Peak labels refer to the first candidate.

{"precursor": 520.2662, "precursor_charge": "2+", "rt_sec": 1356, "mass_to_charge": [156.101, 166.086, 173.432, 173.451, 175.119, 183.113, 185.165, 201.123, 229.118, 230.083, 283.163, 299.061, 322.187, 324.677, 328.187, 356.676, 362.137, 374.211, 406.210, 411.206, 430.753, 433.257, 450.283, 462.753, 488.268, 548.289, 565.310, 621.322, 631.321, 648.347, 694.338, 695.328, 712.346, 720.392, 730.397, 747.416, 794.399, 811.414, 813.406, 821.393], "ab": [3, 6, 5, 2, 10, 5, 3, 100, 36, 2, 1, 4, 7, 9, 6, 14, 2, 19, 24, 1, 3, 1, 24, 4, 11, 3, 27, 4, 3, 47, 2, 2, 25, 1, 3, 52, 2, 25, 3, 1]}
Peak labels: 175.119 -> y1, 322.187 -> y2, 450.283 -> y3, 565.310 -> y4, 712.346 -> y5, 356.676 -> y5 2+, 811.414 -> y6, 406.210 -> y6 2+, 462.753 -> y7 2+, 229.118 -> b2, 328.187 -> b3, 433.257 -> y3-NH3, 648.347 -> y5-CH4SO, 694.338 -> y5-H2O, 324.677 -> y5-CH4SO 2+, 747.416 -> y6-CH4SO, 374.211 -> y6-CH4SO 2+, 430.753 -> y7-CH4SO 2+, 201.123 -> a2, 488.268 -> p-CH4SO 2+, 362.137 -> internal VM[Oxidation]D
Top hit: DIVM[Oxidation]DKFR
Chance of being right: 0.99
Lower-ranked matches: nothing close
PTMs: oxidation on M4 | Chemical formula: C45H74N12O14S | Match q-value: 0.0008 | Protein: ATP-dependent RNA helicase CshA (CD630_07610, Q189V7) | Position in protein: 283-290 | Organism: Clostridioides difficile | Neutral mass: 1038.518 Da

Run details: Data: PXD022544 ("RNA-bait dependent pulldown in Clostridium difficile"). The sample comes from Clostridioides difficile 630. The peptides result from digestion with trypsin. Spectra from Orbitrap Fusion, fragmentation method HCD.